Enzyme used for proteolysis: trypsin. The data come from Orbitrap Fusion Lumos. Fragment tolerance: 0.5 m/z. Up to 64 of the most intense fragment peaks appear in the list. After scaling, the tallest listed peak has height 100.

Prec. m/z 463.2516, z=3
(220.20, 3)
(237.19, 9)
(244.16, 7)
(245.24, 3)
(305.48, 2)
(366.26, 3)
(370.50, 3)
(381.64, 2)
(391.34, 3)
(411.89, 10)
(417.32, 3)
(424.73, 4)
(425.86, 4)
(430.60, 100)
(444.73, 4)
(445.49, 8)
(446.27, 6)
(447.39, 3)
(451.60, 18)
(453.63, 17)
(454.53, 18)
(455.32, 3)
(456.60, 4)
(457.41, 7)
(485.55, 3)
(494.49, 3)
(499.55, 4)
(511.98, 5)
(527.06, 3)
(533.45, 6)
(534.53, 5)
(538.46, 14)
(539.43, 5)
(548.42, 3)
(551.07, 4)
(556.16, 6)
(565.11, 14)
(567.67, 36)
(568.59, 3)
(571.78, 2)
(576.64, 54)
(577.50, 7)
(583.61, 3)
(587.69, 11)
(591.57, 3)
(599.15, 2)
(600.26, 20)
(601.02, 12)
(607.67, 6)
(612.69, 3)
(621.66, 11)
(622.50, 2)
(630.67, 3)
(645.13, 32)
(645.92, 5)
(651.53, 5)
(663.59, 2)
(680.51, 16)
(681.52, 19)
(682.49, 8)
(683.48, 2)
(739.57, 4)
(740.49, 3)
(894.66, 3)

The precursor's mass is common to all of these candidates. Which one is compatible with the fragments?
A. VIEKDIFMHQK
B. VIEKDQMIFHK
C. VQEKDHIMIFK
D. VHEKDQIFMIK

It is D, VHEKDQIFMIK. Number of matched b and y ions: 3 for A, 2 for B, 7 for C and 16 for D.

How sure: near certain
Assigned peaks: {"b_2": 237.19, "b_3": 366.26, "y_3": 391.34, "y_10³⁺": 430.60, "y_8²⁺": 511.98, "y_4": 538.46, "y_4+i": 539.43, "b_9²⁺": 565.11, "y_9²⁺": 576.64, "b_10²⁺": 621.66, "y_10²⁺": 645.13, "y_5": 651.53}